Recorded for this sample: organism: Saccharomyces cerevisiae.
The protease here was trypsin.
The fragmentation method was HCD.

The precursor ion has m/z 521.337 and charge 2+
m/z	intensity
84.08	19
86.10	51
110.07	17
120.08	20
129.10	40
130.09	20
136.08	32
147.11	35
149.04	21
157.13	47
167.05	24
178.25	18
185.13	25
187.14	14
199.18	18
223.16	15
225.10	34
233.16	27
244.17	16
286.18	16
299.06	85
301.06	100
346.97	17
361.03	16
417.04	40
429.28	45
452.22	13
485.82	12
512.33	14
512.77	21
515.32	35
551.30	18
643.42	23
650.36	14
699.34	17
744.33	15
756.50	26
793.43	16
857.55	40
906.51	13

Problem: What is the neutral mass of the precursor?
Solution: 1040.659 Da, found by subtracting 1.00728 from the m/z and multiplying the difference by 2.

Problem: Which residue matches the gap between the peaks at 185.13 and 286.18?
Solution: Here the gap is 101.05, a match for threonine (T) with its residue mass of 101.05.

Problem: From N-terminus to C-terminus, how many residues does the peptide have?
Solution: Length: 10 residues.

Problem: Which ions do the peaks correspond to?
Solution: 147.11 is y1 +K; 515.32 is y5; 643.42 is y6 +K; 756.50 is y7 +L; 857.55 is y8 +T; 429.28 is y8^2+; 485.82 is y9^2+ +L; 185.13 is b2 +AL; 286.18 is b3 +T; 129.10 is y1-18; 130.09 is y1-17; 157.13 is a2; 512.33 is p-18^2+; 84.08 is immonium K-17; 86.10 is immonium L/I

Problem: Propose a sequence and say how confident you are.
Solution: ALTLKPSLAK
Est. probability: 0.99
Other possibilities: none in contention

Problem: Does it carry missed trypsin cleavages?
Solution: No missed sites.

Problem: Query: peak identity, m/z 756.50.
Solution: m/z 756.50 is identified as y7, representing the last 7 residues (LKPSLAK), charge 1+.